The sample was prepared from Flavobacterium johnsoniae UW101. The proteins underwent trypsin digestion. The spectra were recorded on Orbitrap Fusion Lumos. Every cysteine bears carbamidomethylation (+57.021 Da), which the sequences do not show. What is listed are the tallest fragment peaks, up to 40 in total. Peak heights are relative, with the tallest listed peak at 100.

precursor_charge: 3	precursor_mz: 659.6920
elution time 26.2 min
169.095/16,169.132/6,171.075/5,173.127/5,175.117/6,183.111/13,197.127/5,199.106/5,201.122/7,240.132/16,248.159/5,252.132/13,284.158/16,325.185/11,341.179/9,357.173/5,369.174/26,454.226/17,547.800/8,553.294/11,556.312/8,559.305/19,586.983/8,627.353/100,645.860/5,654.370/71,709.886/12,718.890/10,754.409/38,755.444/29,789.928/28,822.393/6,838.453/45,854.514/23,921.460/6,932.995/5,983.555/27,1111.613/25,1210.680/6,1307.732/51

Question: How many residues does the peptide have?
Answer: Peptide length = 18 residues.

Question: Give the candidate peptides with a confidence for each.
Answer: {"ISTPAAEPVQEVKPVQQR": "high"}

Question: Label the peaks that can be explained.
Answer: 175.117 y1, 627.353 y5, 755.444 y6, 854.514 y7, 983.555 y8, 1111.613 y9, 556.312 y9^2+, 1210.680 y10, 1307.732 y11, 654.370 y11^2+, 718.890 y12^2+, 754.409 y13^2+, 789.928 y14^2+, 838.453 y15^2+, 559.305 y15^3+, 201.122 b2, 547.800 y9-NH3^2+, 645.860 y11-NH3^2+, 709.886 y12-H2O^2+, 183.111 b2-H2O, 284.158 b3-H2O, 173.127 a2, 169.095 PA internal, 169.132 PV-CO internal, 197.127 PV internal, 199.106 TP internal, 240.132 PAA internal, 325.185 PVQ internal, 341.179 TPAA internal, 357.173 VQE internal, 369.174 PAAE internal, 454.226 EPVQ internal, 553.294 PVQEV internal